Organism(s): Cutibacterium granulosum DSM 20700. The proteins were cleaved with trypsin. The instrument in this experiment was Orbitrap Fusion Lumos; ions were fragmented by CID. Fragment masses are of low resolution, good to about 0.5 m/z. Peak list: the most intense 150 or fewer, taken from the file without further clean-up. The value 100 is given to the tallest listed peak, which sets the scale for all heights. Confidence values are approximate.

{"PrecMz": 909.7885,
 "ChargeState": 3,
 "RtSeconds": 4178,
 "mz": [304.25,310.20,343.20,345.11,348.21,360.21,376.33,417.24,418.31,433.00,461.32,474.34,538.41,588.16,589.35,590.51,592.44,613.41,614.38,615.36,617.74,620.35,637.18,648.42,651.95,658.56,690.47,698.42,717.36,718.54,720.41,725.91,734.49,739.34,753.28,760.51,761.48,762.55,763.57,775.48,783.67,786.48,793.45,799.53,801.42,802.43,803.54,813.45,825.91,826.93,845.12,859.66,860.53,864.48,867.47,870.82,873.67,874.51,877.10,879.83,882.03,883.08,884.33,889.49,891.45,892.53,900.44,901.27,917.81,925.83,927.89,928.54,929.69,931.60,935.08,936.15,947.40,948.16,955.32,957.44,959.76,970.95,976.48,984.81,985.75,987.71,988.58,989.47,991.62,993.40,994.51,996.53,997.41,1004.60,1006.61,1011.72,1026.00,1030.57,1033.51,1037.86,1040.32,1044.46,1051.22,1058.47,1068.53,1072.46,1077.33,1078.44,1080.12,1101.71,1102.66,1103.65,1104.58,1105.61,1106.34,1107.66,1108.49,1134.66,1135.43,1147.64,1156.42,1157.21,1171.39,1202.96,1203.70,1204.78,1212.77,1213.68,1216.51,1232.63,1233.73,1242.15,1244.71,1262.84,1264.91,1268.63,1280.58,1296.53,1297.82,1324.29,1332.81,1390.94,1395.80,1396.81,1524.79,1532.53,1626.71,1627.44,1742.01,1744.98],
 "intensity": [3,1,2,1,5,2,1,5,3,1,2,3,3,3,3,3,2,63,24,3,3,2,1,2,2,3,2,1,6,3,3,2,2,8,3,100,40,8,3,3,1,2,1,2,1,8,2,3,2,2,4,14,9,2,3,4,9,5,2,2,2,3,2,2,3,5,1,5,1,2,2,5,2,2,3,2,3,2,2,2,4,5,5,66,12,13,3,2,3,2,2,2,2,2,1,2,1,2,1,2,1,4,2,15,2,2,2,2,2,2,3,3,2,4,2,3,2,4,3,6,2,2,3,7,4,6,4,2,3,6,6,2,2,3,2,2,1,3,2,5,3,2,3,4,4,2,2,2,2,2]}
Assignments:
| m/z | ion |
|---|---|
| 304.25 | y2+ |
| 417.24 | y3+ |
| 613.41 | y5+ |
| 760.51 | y6+ |
| 859.66 | y7+ |
| 1102.66 | y9+ |
| 1203.70 | y10+ |
| 1332.81 | y11+ |
| 1626.71 | y13+ |
| 348.21 | b3+ |
| 589.35 | b5+ |
| 717.36 | b6+ |
| 873.67 | b8+ |
| 1232.63 | b11+ |
| 1395.80 | b12+ |
| 1524.79 | b13+ |
| 984.81 | b17++ |
| 1058.47 | b18++ |
| 987.71 | y8+ or b9+ |
| 614.38 | y5+ isotope |
| 718.54 | b6+ isotope |
| 761.48 | y6+ isotope |
| 860.53 | y7+ isotope |
| 874.51 | b8+ isotope |
Likeliest peptide: IAYLQQGVNNMYETDQVFPVIER
ID confidence: high, 99%
Other possibilities: nothing close
PTMs: none
Molecular formula: C122H187N31O38S
Theoretical neutral mass: 2726.3374 Da
Share of listed intensity explained: 54%
Bonds covered: 14 of 22
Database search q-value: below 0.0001
Protein: Alanine--tRNA ligase (alaS, U1F2J0)
Position in protein: 245-267
Taxon: Cutibacterium granulosum
Observed mass: 2726.344 Da
Order not fixed by the main ion series: I1-Y3, L4-Q5, G7-V8, D15-Q16, P19-V20, E22-R23